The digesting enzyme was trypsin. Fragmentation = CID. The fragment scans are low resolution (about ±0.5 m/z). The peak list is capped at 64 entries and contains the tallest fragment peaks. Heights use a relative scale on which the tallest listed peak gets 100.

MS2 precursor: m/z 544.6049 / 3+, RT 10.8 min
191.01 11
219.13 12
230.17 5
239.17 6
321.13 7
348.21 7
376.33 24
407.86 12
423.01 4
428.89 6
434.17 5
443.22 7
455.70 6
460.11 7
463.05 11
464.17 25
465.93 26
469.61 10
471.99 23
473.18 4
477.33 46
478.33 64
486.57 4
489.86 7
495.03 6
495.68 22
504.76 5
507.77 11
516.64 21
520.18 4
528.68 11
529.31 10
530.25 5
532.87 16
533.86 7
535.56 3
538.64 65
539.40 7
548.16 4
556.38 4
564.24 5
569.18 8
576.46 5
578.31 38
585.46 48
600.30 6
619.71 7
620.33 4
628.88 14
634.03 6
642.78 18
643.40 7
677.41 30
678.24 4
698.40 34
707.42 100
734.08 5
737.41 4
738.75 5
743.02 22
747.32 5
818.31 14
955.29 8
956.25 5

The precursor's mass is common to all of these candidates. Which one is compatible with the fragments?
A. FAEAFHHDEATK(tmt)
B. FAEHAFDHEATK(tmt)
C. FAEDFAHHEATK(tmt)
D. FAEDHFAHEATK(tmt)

Candidate D, FAEDHFAHEATK(tmt).

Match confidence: very strong, 99%
Ion assignments: {"y1": 376.33, "y2": 477.33, "y2^2": 239.17, "y4": 677.41, "y5^2": 407.86, "y6^2": 443.22, "y7^2": 516.64, "y8^2": 585.46, "y9^2": 642.78, "y10^2": 707.42, "y10^3": 471.99, "y11^2": 743.02, "y11^3": 495.68, "b2": 219.13, "b3": 348.21, "b4": 463.05, "b5": 600.30, "b6": 747.32, "b7": 818.31, "b8": 955.29, "b8^2": 478.33, "b10^2": 578.31, "b11^2": 628.88, "y7-H2O^2": 507.77, "y10-H2O^2": 698.40, "b10-H2O^2": 569.18, "prec-H2O^3": 538.64, "y4+i": 678.24, "b8+i": 956.25}